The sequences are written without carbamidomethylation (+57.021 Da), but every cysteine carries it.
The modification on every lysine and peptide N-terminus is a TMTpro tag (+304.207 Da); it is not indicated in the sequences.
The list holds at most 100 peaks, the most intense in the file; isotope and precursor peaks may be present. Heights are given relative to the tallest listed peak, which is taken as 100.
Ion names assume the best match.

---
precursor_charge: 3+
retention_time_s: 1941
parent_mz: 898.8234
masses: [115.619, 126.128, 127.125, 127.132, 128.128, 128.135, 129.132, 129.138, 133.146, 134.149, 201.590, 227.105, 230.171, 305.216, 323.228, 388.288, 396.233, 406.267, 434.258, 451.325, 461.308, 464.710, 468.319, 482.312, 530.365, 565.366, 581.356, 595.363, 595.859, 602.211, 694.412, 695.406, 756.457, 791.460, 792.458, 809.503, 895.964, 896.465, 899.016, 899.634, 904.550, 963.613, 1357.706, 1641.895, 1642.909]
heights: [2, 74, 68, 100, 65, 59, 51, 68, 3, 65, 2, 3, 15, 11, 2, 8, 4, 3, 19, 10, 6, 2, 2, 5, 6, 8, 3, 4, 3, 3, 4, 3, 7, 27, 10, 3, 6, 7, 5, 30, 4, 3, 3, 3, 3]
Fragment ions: 451.325 [y1 +K], 565.366 [y2 +N], 694.412 [y3 +E], 791.460 [y4 +P], 396.233 [y4²⁺], 904.550 [y5 +L], 434.258 [b1 +E], 963.613 [b3 +PK], 482.312 [b3²⁺], 595.363 [b5²⁺ +PE], 895.964 [b10²⁺], 406.267 [a1], 227.105 [internal PE], 530.365 [internal PK], 602.211 [internal PMEED], 756.457 [internal PKPE], 305.216 [tag ion], 126.128 [reporter ion], 127.125 [reporter ion], 127.132 [reporter ion], 128.128 [reporter ion], 128.135 [reporter ion], 129.132 [reporter ion], 129.138 [reporter ion], 133.146 [reporter ion], 134.149 [reporter ion], 595.859 [b5²⁺+i], 792.458 [y4+i], 896.465 [b10²⁺+i]
Proposed sequence: EPKPEPMEEDLPENK (99%)
Mods: only the fixed ones; Formula: C100[13C]21H195N21[15N]6O38S; Calculated mass: 2693.4404 Da; Error: +3.0 ppm; Matched intensity: 88%; Cleavages seen: 8 of 14; From protein: Stress-induced-phosphoprotein 1 (Stip1, Q60864); Protein positions: 208-222; Protein's organism: Mus musculus

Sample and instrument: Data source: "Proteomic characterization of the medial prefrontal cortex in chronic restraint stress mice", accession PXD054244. In terms of species, the sample is from Mus musculus. Digestion of the proteins employed trypsin. The instrument in this experiment was Orbitrap Fusion Lumos.